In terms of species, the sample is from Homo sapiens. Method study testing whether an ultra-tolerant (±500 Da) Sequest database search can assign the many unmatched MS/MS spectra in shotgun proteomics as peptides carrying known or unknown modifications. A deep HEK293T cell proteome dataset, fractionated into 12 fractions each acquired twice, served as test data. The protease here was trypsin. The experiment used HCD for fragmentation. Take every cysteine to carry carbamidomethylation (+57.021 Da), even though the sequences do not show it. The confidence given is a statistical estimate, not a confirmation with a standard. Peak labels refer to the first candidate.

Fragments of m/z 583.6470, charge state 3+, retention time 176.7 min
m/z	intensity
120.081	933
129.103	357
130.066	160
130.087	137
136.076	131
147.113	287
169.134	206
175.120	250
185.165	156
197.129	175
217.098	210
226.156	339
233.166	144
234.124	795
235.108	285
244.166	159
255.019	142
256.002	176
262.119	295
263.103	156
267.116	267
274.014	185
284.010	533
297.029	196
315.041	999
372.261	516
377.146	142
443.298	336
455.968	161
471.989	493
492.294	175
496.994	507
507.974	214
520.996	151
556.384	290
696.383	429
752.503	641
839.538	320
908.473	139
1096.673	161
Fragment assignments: 120.081: immonium F, 129.103: y1-H2O+, 130.087: y1-NH3+, 147.113: y1+, 234.124: a2+, 262.119: b2+, 372.261: y3+, 377.146: b3+, 443.298: y4+, 556.384: y5+, 752.503: y7+, 839.538: y8+, 1096.673: y11+
Likeliest peptide: NFDFEGSLSPVIAPKK
Chance of being right: 99%
Modified residues: none
Theoretical neutral mass: 1747.9145 Da
Precursor error: +2.7 ppm
Share of listed intensity explained: 42%
Backbone bonds with an ion: 9 of 15
Source protein: Anaphase-promoting complex subunit 1 (ANAPC1, Q9H1A4)
Residues whose order the peaks leave open: N1-F2, F4-E5, G6-L8, P10-V11, P14-K15